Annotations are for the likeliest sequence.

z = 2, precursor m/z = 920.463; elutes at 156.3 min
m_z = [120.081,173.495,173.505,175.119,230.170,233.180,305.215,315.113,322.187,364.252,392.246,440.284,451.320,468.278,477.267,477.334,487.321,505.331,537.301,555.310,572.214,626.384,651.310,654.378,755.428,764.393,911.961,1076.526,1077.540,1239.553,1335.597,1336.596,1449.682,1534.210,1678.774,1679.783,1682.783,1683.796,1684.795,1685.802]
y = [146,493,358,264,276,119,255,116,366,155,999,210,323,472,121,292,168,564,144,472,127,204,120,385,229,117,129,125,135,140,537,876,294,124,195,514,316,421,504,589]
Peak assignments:
120.08	imm(F)
175.12	y1
305.22	tag ion
315.11	internal PGC[Carbamidomethyl]
322.19	y2
364.25	a1
392.25	b1
477.33	a2
487.32	b2-18
505.33	b2
572.21	internal PGC[Carbamidomethyl]QE
651.31	y5
764.39	y6
1335.60	y11
1336.60	y11+i
Match: [TMTpro]-SLPGC[Carbamidomethyl]QEIAEEFR
Estimated confidence: secure, 99%
Not ruled out: none found
Formula: C73[13C]7H127N19[15N]2O26S | Matched intensity: 41% | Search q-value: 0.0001 | Organism: Mus musculus | Measured neutral mass: 1838.911 Da | Order not fixed by the main ion series: P3-E7, A9-E11

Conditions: The sample was prepared from Mus musculus. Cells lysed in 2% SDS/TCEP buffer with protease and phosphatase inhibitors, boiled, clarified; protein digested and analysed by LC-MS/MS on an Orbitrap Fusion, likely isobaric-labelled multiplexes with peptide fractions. Digestion was done with trypsin. Data were collected with HCD fragmentation on Orbitrap Fusion.